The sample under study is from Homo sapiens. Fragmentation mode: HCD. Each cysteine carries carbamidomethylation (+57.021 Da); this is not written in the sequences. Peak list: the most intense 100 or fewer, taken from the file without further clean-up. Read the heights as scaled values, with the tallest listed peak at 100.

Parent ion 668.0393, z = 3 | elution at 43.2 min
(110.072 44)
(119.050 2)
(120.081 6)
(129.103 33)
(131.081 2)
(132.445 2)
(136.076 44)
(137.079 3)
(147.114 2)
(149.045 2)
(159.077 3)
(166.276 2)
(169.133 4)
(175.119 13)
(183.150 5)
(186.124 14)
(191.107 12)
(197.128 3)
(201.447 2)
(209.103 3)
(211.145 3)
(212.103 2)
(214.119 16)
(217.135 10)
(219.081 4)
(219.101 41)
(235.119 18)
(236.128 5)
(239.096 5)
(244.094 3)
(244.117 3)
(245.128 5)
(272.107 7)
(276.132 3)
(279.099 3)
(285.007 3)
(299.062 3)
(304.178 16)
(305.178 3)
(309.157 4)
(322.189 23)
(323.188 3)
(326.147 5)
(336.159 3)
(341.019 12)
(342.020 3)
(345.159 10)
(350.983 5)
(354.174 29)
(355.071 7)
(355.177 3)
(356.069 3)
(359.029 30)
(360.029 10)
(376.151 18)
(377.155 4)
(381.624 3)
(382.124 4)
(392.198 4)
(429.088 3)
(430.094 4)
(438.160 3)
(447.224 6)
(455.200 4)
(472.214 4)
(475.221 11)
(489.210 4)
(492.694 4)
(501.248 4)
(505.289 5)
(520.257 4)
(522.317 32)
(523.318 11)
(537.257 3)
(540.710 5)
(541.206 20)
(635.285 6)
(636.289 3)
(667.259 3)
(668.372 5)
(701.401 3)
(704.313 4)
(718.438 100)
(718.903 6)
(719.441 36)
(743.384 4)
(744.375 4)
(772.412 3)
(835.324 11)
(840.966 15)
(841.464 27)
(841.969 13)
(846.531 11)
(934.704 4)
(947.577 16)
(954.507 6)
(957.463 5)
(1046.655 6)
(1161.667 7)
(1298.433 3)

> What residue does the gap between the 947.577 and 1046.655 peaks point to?
Between the peaks lies a gap of 99.078, matching valine (V), for which the residue mass is 99.068.

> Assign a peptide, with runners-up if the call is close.
#1 LAHPFFQDVTKPVPHLR (99%)

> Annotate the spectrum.
- 110.072: H immonium
- 120.081: F immonium
- 175.119: y1+
- 304.178: b3-H2O+
- 322.189: b3+
- 392.198: int PFF
- 505.289: y4-NH3+
- 520.257: int PFFQ
- 522.317: y4+
- 523.318: y4+ iso1
- 635.285: int PFFQD
- 636.289: int PFFQD iso1
- 701.401: y6-NH3+
- 718.438: y6+
- 718.903: y12++
- 719.441: y6+ iso1
- 840.966: y14++
- 841.464: y14++ iso1
- 841.969: y14++ iso2
- 846.531: y7+
- 947.577: y8+
- 1046.655: y9+
- 1161.667: y10+

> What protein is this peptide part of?
Cyclin-dependent kinase 2 (CDK2, P24941), residues 281 to 297.

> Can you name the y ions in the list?
y1, y4, y6, y7, y8, y9, y10, y12 and y14.

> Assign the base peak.
m/z 718.438 is assigned as y6+, that is, the last 6 residues (PVPHLR), charge 1+.